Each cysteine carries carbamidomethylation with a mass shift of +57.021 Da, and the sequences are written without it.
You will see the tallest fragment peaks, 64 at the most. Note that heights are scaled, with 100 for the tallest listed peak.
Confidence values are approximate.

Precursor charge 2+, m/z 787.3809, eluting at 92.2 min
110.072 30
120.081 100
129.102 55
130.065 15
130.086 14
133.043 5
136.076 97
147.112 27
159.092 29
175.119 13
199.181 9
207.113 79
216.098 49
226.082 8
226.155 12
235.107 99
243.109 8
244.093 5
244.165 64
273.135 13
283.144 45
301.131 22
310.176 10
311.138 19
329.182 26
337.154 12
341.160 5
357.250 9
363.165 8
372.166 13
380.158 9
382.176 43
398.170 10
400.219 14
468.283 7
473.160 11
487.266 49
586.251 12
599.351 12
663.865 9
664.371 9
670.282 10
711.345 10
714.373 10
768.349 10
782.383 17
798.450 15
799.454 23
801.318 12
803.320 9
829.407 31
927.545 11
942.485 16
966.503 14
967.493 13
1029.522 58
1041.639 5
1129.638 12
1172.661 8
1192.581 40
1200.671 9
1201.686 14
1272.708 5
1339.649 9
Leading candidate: AYFYSIDDNQLPK
ID confidence: very strong, 99%
Molecular formula: C73H104N16O23 | Theoretical neutral mass: 1572.7460 Da | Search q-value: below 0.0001 | Observed mass: 1572.747 Da
Interpreted peaks: [(120.081, "immonium F"), (129.102, "y1-H2O"), (130.086, "y1-NH3"), (136.076, "immonium Y"), (147.112, "y1"), (207.113, "a2"), (226.155, "y2-H2O"), (235.107, "b2"), (243.109, "int. NQ"), (244.165, "y2"), (283.144, "int. YF-CO"), (311.138, "int. YF"), (357.250, "y3"), (380.158, "int. FYS-H2O"), (382.176, "b3"), (398.170, "int. FYS"), (468.283, "y4-NH3"), (473.160, "int. DDNQ"), (599.351, "y5"), (714.373, "y6"), (829.407, "y7"), (942.485, "y8"), (1029.522, "y9"), (1192.581, "y10"), (1339.649, "y11")]

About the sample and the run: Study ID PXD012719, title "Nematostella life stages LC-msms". Organism: Nematostella vectensis. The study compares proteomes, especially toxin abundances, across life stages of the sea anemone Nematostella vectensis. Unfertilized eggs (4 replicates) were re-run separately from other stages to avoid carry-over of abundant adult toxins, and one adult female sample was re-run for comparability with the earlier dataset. Digestion: trypsin. Instrument: Q Exactive (fragmentation by HCD).